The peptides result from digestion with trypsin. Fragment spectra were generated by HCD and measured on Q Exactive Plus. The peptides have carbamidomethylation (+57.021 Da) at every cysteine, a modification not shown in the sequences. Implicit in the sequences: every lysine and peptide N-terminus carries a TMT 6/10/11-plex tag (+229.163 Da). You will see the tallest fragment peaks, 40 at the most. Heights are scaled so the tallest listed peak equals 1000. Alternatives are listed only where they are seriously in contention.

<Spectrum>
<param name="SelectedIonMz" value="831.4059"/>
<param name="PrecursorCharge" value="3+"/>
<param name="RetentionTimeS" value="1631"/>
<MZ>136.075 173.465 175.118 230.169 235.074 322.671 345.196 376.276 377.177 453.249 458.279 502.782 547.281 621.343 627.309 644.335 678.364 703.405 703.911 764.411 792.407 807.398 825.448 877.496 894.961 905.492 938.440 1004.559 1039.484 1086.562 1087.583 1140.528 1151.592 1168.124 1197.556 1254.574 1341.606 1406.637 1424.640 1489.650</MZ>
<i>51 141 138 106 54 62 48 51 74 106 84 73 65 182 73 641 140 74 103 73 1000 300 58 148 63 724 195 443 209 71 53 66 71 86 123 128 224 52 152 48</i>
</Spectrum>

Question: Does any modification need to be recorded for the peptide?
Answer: Yes, it has oxidation on M8.

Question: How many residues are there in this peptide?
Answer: The peptide has 21 residues.

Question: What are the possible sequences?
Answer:
1) DLYGNIVM[Oxidation]SGGTTMYPGLSDR, high, 99%

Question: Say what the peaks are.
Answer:
792.407 → b5
905.492 → b6
644.335 → y6
1004.559 → b7
807.398 → y7
1341.606 → y13
1039.484 → y9
938.440 → y8
621.343 → b3
1424.640 → y14-64
877.496 → a6
678.364 → b4
175.118 → y1
1254.574 → y12
1197.556 → y11
230.169 → intact tag
458.279 → b2
377.177 → y3
627.309 → y6-17
764.411 → a5
1151.592 → b8
1140.528 → y10
547.281 → y5
322.671 → y6^2
235.074 → int. M[Oxidation]S
136.075 → imm(Y)
345.196 → b1

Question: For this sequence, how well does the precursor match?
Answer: A theoretical m/z of 831.4048 puts the error at +1.3 ppm.

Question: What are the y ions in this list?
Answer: y1, y3, y5, y6, y7, y8, y9, y10, y11, y12 and y13.

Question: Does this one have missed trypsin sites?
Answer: Zero missed sites.